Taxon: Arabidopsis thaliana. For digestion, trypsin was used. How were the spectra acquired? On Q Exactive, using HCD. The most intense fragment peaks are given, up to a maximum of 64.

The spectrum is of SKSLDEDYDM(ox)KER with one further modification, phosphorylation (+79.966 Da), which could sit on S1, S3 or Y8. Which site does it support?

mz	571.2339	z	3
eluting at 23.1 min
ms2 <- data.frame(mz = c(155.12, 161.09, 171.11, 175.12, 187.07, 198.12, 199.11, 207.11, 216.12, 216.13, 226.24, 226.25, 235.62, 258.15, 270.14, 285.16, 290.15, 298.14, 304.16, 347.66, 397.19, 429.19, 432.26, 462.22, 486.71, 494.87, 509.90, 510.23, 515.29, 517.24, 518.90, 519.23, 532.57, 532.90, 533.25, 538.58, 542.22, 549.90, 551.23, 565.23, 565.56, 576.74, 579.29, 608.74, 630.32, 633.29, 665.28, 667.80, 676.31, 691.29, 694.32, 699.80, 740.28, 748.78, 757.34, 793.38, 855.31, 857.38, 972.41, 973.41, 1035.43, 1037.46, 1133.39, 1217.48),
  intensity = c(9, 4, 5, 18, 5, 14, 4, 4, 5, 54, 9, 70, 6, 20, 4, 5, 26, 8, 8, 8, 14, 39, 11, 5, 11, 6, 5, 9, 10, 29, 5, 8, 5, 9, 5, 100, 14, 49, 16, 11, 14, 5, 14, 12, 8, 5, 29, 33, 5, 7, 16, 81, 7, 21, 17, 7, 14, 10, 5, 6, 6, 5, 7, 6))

Site assignment: S3 (SKS(ph)LDEDYDM(ox)KER). The signal assigned to b2 at 216.13 and y11^2 at 748.78 is compatible with S3 and not with S1. The signal assigned to y6^2 at 429.19, y8^2 at 551.23 and y10^2 at 665.28 is compatible with S3 and not with Y8.

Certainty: 0.99
Peak annotations: y1 (175.12); b2-H2O (198.12); b2-NH3 (199.11); b2 (216.13); y4-CH4SO^2 (258.15); b3-H3PO4 (285.16); y4^2 (290.15); y2 (304.16); y5^2 (347.66); y6-CH4SO^2 (397.19); y6^2 (429.19); y3 (432.26); y7^2 (486.71); y4-CH4SO (515.29); y8-CH4SO^2 (519.23); prec-H3PO4^3 (538.58); prec-CH4SO^3 (549.90); y8^2 (551.23); prec-H2O^3 (565.23); prec-NH3^3 (565.56); y9-CH4SO^2 (576.74); y4 (579.29); y9^2 (608.74); y5-CH4SO (630.32); y10-CH4SO^2 (633.29); y10^2 (665.28); y5-H2O (676.31); y5 (694.32); y11-H3PO4^2 (699.80); b6 (740.28); y11^2 (748.78); b7-H3PO4 (757.34); y6-CH4SO (793.38); b7 (855.31); y6 (857.38); y7 (972.41); b9-H3PO4 (1035.43); y8-CH4SO (1037.46); b9 (1133.39)